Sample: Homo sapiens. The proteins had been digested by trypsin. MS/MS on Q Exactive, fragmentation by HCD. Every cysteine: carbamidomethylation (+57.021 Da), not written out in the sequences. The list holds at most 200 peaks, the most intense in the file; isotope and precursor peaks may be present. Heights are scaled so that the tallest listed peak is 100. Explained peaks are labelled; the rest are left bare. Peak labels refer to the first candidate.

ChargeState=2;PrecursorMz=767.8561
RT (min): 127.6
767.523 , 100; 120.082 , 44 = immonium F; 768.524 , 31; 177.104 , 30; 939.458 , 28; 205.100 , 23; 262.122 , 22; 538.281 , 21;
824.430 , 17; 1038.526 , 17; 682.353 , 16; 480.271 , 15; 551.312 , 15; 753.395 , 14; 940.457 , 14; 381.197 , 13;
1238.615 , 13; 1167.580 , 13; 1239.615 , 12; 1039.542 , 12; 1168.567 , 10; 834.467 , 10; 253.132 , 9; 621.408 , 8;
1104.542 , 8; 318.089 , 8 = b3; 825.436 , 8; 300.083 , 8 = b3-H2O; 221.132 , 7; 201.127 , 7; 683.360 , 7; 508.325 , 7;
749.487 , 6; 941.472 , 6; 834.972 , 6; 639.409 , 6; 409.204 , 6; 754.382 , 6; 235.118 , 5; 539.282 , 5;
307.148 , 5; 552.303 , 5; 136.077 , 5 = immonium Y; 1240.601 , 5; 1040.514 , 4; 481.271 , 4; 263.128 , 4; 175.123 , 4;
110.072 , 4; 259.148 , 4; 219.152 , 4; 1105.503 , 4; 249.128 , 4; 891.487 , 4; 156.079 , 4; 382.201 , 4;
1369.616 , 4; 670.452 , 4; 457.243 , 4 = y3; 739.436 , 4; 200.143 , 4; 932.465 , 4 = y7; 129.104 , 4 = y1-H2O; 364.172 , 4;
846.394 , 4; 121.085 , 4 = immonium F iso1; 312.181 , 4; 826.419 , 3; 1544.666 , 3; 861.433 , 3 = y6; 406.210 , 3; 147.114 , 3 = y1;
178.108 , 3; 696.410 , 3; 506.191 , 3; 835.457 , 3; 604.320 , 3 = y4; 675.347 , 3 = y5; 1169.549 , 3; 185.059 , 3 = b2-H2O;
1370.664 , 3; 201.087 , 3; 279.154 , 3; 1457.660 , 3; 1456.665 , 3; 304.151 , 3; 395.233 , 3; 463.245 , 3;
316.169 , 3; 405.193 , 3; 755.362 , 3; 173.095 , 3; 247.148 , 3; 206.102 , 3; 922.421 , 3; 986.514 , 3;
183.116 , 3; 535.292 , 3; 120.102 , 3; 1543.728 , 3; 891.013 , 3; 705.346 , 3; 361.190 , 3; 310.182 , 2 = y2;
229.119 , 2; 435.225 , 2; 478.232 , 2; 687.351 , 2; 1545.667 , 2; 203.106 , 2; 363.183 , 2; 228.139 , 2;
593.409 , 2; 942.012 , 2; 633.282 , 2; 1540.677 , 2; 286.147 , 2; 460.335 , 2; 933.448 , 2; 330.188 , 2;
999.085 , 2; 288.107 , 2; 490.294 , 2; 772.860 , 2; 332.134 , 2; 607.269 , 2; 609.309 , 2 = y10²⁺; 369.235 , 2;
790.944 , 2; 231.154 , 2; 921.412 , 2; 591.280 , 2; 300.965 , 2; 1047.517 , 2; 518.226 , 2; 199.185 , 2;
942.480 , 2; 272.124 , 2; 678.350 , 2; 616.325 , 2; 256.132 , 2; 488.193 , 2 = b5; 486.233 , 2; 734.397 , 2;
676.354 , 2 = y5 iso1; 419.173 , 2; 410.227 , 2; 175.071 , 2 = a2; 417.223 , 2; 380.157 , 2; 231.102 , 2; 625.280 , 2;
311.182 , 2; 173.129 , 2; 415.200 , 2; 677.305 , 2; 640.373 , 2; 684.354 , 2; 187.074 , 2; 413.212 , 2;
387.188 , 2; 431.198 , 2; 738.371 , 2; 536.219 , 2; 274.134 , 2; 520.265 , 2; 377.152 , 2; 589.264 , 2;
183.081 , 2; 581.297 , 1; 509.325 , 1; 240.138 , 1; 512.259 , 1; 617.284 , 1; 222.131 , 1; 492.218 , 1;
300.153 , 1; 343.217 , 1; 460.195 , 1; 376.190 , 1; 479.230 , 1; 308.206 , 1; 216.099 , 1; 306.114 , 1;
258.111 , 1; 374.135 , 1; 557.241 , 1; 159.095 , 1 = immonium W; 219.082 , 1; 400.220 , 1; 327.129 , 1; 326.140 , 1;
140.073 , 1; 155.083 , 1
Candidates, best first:
1. DSDLGDAWAFFYK (prob. 90%)
Chemical formula: C73H95N15O22 | Calculated monoisotopic mass: 1533.6776 Da | Share of listed intensity explained: 11% | Cleavages seen: 9 of 12 | Source protein: Pre-mRNA-processing factor 6 (PRPF6, O94906) | Protein positions: 871-883 | Neutral mass: 1533.698 Da | Termini: one end was not made by the enzyme | Order not fixed by the main ion series: D1-D3, L4-G5